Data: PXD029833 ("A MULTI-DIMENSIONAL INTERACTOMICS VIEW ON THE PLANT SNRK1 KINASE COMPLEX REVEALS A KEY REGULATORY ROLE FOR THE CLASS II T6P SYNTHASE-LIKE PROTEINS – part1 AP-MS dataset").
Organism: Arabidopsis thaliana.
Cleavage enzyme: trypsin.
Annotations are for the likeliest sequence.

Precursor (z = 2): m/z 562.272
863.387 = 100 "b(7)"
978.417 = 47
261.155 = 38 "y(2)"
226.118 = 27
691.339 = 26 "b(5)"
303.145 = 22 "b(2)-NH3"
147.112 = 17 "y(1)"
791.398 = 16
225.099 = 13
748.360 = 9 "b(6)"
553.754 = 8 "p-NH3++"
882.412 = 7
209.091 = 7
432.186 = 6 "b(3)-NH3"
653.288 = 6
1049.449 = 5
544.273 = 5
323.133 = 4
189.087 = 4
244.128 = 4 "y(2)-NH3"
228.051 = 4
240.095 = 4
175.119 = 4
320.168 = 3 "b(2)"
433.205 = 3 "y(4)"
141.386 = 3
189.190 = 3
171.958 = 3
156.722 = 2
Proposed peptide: YRELEGDNK
Estimated probability: 0.99
Other candidates: none in contention
Formula: C47H74N14O18; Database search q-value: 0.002